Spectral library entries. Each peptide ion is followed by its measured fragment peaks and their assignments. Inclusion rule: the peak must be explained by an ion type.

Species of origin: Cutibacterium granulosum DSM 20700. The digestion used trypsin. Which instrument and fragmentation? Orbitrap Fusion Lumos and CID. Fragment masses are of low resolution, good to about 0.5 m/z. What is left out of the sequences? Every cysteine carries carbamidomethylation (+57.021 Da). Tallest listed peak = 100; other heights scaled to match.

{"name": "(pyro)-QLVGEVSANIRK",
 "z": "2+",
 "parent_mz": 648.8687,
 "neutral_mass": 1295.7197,
 "peakList": [[207.04, 6, "b2-H2O"], [286.15, 34, "y2-NH3"], [296.25, 8, "a3"], [303.26, 11, "y2"], [324.16, 21, "b3"], [381.20, 15, "b4"], [382.15, 4, "b4 13C"], [416.34, 4, "y3"], [487.45, 16, "y9^2"], [510.22, 36, "b5"], [511.23, 9, "b5 13C"], [530.36, 19, "y4"], [531.33, 5, "y4 13C"], [536.97, 17, "y10^2"], [581.38, 6, "a6"], [601.41, 27, "y5"], [602.47, 7, "y5 13C"], [609.29, 8, "b6"], [640.14, 14, "precursor-H2O^2"], [671.40, 7, "y6-NH3"], [679.46, 5, "b7-NH3"], [688.44, 100, "y6"], [689.35, 39, "y6 13C"], [696.38, 5, "b7"], [749.48, 4, "b8-H2O"], [787.53, 56, "y7"], [788.51, 19, "y7 13C"], [916.57, 3, "y8"], [973.57, 11, "y9"], [1150.69, 7, "b11"], [1168.67, 5, "y11-NH3"]]}
Estimated probability: 0.99

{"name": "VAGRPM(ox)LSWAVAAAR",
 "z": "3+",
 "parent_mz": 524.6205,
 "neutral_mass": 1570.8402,
 "peakList": [[246.22, 16, "y2"], [317.20, 52, "y3"], [388.29, 100, "y4"], [389.27, 17, "y4 13C"], [414.97, 42, "b8^2"], [487.31, 88, "y5"], [498.94, 32, "b9-H2O^2"], [507.82, 46, "b9^2"], [543.55, 86, "b10^2"], [558.40, 93, "y6"], [559.47, 16, "y6 13C"], [593.02, 67, "b11^2"], [628.42, 32, "b12^2 or b6"], [701.70, 42, "y13^2"], [736.86, 27, "y14^2"], [744.50, 34, "y7"], [745.48, 14, "y7 13C"], [828.46, 10, "b8"]]}
Estimated probability: 0.99

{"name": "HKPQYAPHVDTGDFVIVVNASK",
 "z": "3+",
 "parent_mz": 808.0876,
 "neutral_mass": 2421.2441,
 "peakList": [[248.27, 6, "b2-H2O"], [266.10, 16, "b2"], [305.20, 3, "y3"], [419.23, 3, "y4"], [518.42, 6, "y5"], [530.06, 5, "b9^2"], [617.40, 15, "y6"], [618.38, 4, "y6 13C"], [725.22, 10, "b6"], [730.40, 15, "y7"], [732.75, 3, "y14^2"], [829.60, 9, "y8"], [953.41, 10, "b17^2"], [976.63, 8, "y9"], [1002.64, 7, "b18^2"], [1070.95, 10, "y20-NH3^2"], [1079.48, 100, "y20^2"], [1249.82, 3, "y12"], [1364.80, 6, "y13"], [1365.75, 4, "y13 13C"]]}
Estimated probability: 0.99

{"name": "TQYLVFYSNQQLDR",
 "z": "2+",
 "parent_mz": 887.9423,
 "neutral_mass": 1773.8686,
 "peakList": [[393.20, 37, "b3"], [403.29, 25, "y3"], [478.28, 29, "a4"], [506.31, 37, "b4"], [531.34, 26, "y4"], [577.40, 15, "a5"], [588.30, 34, "b5-NH3"], [605.36, 82, "b5"], [659.48, 15, "y5"], [734.41, 35, "b6-H2O"], [752.48, 76, "b6"], [753.35, 15, "b6 13C"], [773.65, 58, "y12^2 or y6"], [860.50, 66, "y7"], [897.49, 22, "b7-H2O"], [915.53, 48, "b7"], [916.51, 21, "b7 13C"], [1023.60, 53, "y8"], [1170.63, 100, "y9"], [1269.65, 17, "y10"]]}
Estimated probability: 0.99

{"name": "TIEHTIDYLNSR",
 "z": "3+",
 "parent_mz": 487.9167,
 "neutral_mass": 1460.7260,
 "peakList": [[187.13, 52, "a2"], [215.12, 29, "b2"], [262.17, 28, "y2"], [326.83, 17, "y5^2"], [348.12, 7, "b6^2"], [359.17, 5, "y3-NH3"], [376.22, 89, "y3"], [384.44, 10, "y6^2"], [405.84, 18, "b7^2"], [471.26, 3, "y4-H2O"], [472.23, 6, "y4-NH3"], [534.99, 17, "b9-H2O^2"], [543.91, 40, "b9^2"], [582.40, 5, "b5"], [600.78, 4, "b10^2"], [624.56, 100, "y10^2"], [652.38, 23, "y5"], [653.46, 12, "y5 13C"], [680.79, 3, "y11^2"], [695.39, 14, "b6"], [767.41, 27, "y6"], [768.35, 17, "y6 13C"], [810.40, 25, "b7"], [811.43, 8, "b7 13C"], [955.45, 5, "b8-H2O"], [973.49, 27, "b8"], [974.44, 12, "b8 13C"]]}
Estimated probability: 0.99

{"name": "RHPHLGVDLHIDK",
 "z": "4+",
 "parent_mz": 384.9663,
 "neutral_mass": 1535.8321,
 "peakList": [[147.02, 10, "y1"], [262.09, 4, "y2"], [264.84, 11, "b4^2"], [294.16, 32, "b2"], [313.29, 86, "y5^2"], [375.20, 27, "y3"], [376.15, 9, "y3 13C"], [448.87, 20, "y8^2"], [456.84, 100, "b8^2"], [512.28, 4, "y4"], [513.71, 13, "b9^2"], [528.27, 10, "b4"]]}
Estimated probability: 0.99